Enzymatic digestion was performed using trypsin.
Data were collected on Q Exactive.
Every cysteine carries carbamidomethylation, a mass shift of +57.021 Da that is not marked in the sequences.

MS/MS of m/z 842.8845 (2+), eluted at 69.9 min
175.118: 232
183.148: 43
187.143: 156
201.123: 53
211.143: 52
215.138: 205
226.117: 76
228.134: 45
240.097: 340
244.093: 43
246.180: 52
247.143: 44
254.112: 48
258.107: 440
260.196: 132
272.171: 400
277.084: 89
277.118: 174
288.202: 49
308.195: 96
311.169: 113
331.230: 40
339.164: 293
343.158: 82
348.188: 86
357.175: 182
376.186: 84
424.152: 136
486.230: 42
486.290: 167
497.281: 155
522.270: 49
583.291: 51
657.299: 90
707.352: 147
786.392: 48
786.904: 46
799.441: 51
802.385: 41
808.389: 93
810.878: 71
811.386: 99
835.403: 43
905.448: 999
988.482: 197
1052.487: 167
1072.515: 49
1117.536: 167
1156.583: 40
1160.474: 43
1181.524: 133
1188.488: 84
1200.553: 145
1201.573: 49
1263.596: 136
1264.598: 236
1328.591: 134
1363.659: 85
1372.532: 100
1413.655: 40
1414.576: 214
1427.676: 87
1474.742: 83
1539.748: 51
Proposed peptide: EQVFEM[+15.9949]PTGGAAIM[+31.9898]R, probability 85%; or something unlisted, probability 15%
Modified residues: oxidation on M6 and dioxidation on M14
Monoisotopic mass: 1683.7596 Da
Backbone bonds with an ion: 9 of 14
Order not shown by the fragments: E1-Q2, G9-A11, A12-M14
Ion assignments:
| m/z | ion |
|---|---|
| 175.118 | y1 |
| 522.270 | y4 |
| 707.352 | y7 |
| 808.389 | y8 |
| 905.448 | y9 |
| 1052.487 | y10 |
| 1181.524 | y11 |
| 1328.591 | y12 |
| 258.107 | b2 |
| 357.175 | b3 |
| 988.482 | y10-CH4SO |
| 1264.598 | y12-CH4SO |
| 1363.659 | y13-CH4SO |
| 240.097 | b2-H2O |
| 339.164 | b3-H2O |
| 486.230 | b4-H2O |
| 228.134 | internal QV |
| 247.143 | internal VF |
| 277.084 | internal EM[+15.9949] |
| 277.118 | internal FE |
| 376.186 | internal VFE |
| 424.152 | internal FEM[+15.9949] |